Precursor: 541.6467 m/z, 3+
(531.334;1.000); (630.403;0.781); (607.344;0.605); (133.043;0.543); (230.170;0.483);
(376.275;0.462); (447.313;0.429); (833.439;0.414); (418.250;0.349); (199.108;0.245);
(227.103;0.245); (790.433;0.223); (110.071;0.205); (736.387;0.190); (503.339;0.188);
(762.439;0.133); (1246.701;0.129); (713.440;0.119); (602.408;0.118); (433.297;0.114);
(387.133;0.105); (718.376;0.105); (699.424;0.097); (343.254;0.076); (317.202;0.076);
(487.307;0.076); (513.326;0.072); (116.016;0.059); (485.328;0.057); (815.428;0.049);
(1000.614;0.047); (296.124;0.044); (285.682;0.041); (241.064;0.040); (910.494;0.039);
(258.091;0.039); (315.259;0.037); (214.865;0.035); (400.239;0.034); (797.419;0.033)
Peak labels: 376.275 y1 +K[TMT6plex], 433.297 y2 +G, 285.682 y3^2+ +H, 910.494 y6 +PEN, 343.254 b1 +[TMT6plex]-I, 485.328 b3 +AA, 713.440 b5 +LD, 315.259 a1, 110.071 immonium H, 230.170 cleaved tag
Sequence: [TMT6plex]-IAALDPENHGK[TMT6plex] [0.90]
Modifications: a TMT 6/10/11-plex tag on the N-terminus and a TMT 6/10/11-plex tag on K11
Elemental formula: C66[13C]8H121N17[15N]2O21
Calculated monoisotopic mass: 1621.9194 Da
Error: -0.7 ppm
Explained intensity: 20%
Protein: Eukaryotic translation initiation factor 2-alpha kinase 3 (EIF2AK3, Q9NZJ5)
Residues whose order the peaks leave open: L4-D5, P6-N8

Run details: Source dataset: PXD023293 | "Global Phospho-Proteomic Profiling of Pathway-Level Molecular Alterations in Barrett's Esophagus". Origin (species): Homo sapiens. Sample details: material: esophageal biopsy; multiplexed: Barrett's esophagus, paired adjacent normal and non-Barrett's control biopsies. Digestion was done with trypsin. Measured on Q Exactive HF-X. Fragment peaks have been charge-reduced to 1+ wherever their charge could be determined.